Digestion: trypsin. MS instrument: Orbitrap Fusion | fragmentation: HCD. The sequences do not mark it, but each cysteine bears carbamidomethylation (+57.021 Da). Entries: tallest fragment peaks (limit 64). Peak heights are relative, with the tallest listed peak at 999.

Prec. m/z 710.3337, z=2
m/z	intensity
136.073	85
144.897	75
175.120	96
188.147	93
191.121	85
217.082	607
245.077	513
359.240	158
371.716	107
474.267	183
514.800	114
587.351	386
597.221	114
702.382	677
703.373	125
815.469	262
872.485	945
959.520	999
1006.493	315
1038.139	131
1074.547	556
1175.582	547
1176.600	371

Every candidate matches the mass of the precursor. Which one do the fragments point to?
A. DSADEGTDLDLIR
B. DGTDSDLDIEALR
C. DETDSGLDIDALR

The answer is DETDSGLDIDALR, option C. The matched b and y ions number 1 for A, 2 for B and 11 for C.

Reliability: firm, 99%
What each peak is:
y1 175.120
a2 217.082
b2 245.077
y3 359.240
y4 474.267
y5 587.351
y6 702.382
y7 815.469
y8 872.485
y9 959.520
y10 1074.547
y11 1175.582